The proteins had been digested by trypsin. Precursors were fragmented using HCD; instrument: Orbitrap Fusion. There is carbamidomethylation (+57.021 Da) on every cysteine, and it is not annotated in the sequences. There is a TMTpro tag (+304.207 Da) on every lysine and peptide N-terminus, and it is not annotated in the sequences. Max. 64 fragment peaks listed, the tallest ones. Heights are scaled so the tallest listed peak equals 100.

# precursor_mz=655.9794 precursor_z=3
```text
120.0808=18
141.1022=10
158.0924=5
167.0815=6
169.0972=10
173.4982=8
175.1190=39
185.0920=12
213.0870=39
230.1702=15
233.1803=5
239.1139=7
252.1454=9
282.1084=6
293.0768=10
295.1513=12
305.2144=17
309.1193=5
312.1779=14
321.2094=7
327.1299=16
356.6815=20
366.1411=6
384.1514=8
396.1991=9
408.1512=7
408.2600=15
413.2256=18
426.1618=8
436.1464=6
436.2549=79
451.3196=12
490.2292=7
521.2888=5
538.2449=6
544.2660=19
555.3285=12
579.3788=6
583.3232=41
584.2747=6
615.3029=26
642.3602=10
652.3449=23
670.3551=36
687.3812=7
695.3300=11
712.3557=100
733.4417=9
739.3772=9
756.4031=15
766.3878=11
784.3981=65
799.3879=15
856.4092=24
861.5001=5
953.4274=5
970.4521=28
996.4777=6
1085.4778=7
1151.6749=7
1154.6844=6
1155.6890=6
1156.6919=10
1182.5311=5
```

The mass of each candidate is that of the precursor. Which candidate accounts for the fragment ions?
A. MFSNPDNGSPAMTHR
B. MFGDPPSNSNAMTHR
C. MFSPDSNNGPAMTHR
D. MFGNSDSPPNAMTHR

Answer: A
Totals of matched b and y ions: 17 for A, 7 for B, 10 for C and 7 for D.

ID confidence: 99%
Annotation:
120.08,F immonium
141.10,internal PA-CO
158.09,y1-NH3
167.08,internal SP-H2O
169.10,internal PA
175.12,y1
185.09,internal SP
213.09,internal PD
239.11,internal TH
295.15,y2-NH3
305.21,tag ion
312.18,y2
327.13,internal NPD
356.68,y6++
384.15,internal PDNG
396.20,y3-NH3
408.26,a1
413.23,y3
436.25,b1
538.24,internal PAMTH
544.27,y4
555.33,a2
583.32,b2
615.30,y5
642.36,a3
652.34,b3-H2O
670.36,b3
695.33,y6-NH3
712.36,y6
756.40,a4
766.39,b4-H2O
784.40,b4
799.39,y7
856.41,y8
953.43,y9-NH3
970.45,y9
996.48,b6
1085.48,y10
1182.53,y11